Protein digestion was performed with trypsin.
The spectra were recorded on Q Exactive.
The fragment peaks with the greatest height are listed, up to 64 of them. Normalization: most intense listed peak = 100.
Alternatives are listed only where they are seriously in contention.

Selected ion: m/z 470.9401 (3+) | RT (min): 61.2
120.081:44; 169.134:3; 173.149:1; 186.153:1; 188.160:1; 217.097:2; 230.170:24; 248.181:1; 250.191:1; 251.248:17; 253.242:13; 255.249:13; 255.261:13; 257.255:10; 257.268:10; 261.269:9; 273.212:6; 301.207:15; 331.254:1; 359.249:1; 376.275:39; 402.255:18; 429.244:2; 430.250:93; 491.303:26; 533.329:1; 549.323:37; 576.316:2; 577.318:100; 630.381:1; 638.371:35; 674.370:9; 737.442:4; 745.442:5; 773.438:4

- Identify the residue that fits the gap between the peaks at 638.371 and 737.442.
  It works out to 99.071, which fits valine (V) (residue mass 99.068).

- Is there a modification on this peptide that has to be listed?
  Yes, list a TMT 6/10/11-plex tag on the N-terminus and a TMT 6/10/11-plex tag on K8.

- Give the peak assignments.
  376.275 y1, 491.303 y2, 638.371 y3, 737.442 y4, 301.207 b1, 430.250 b2, 577.318 b3, 674.370 b4, 773.438 b5, 359.249 y1-NH3, 273.212 a1, 402.255 a2, 549.323 a3, 745.442 a5, 120.081 immonium F, 230.170 whole tag

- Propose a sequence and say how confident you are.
  (tmt)-AEFPVFDK(tmt)
Est. probability: 99%